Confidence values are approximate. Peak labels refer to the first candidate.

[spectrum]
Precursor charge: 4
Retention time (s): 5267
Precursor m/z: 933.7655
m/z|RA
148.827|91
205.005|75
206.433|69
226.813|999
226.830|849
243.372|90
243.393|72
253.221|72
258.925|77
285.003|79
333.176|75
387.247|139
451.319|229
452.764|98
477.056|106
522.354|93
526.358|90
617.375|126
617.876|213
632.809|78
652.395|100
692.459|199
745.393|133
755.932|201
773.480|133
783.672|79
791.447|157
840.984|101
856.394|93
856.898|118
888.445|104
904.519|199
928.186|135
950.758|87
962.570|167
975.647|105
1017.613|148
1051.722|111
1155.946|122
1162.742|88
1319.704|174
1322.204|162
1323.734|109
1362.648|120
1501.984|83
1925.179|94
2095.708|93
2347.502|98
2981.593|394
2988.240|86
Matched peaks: 451.319: y1, 526.358: y4^2+, 773.480: b4, 904.519: b5, 962.570: y11^2+, 1017.613: b6, 1162.742: y5-H2O
Suggested sequence: (+304.21)-QQVLMILESEGM(+15.99)EPYEQILEPAK(+304.21)K(+304.21) (90%)
Monoisotopic mass: 3731.0347 Da | Matched intensity: 14% | Bond coverage: 6 of 23 | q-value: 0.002 | Protein match: Cupin type-2 domain-containing protein (Bd0870, Q6MPI3) | Location: 15-38 | Precursor neutral mass: 3731.033 Da | Residues whose order the peaks leave open: Q1-L4, L7-E13, P14-E20, P21-K23

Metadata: Origin (species): Bdellovibrio bacteriovorus HD100. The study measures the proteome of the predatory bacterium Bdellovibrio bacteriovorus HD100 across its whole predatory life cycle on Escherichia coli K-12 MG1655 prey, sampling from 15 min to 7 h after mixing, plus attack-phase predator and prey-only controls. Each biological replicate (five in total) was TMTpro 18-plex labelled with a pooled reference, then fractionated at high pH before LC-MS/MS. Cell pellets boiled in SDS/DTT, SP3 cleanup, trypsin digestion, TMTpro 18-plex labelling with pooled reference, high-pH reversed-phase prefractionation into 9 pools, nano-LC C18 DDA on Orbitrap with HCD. Sample conditions: strain: HD100 and K-12 MG1655; material: cell pellet; genotype: wild type; medium: Ca/HEPES buffer. The proteins underwent trypsin digestion. Mass spectrometer: Orbitrap Fusion Lumos.